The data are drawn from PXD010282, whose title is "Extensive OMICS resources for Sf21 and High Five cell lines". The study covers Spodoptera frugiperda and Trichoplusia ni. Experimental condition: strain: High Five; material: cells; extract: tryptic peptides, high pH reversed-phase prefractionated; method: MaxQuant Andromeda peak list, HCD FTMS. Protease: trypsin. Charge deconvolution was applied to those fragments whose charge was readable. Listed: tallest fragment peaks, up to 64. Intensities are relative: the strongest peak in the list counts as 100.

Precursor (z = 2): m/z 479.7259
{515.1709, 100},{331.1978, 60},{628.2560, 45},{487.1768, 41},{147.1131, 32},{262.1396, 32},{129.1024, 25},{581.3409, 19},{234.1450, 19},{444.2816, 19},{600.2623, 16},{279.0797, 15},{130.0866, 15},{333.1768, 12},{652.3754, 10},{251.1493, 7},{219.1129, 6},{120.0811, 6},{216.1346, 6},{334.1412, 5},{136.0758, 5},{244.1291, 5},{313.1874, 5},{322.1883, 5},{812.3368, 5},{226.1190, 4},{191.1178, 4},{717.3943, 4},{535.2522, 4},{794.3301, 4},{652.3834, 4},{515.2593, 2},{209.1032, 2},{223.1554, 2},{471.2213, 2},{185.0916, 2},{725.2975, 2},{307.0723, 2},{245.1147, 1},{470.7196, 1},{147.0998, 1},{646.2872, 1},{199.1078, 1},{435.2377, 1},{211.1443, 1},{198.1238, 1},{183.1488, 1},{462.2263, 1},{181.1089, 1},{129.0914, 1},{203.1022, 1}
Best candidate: C(+39.99)YAHIPSK (prob. 75%)
Observed mass: 957.437 Da
Labelled peaks: 129.1024: y1-H2O+, 130.0866: y1-NH3+, 136.0758: Y immonium, 147.1131: y1+, 181.1089: internal AH-CO, 183.1488: internal IP-CO, 185.0916: internal PS, 209.1032: internal AH, 211.1443: internal IP, 216.1346: y2-H2O+, 223.1554: internal HI-CO, 234.1450: y2+, 251.1493: internal HI, 279.0797: a2+, 307.0723: b2+, 313.1874: y3-H2O+, 322.1883: internal AHI, 331.1978: y3+, 435.2377: internal HIPS, 444.2816: y4+, 470.7196: p-H2O++, 471.2213: p-H2O++ iso1, 487.1768: a4+, 515.1709: b4+, 581.3409: y5+, 600.2623: a5+, 628.2560: b5+, 652.3754: y6+, 794.3301: b7-H2O+, 812.3368: b7+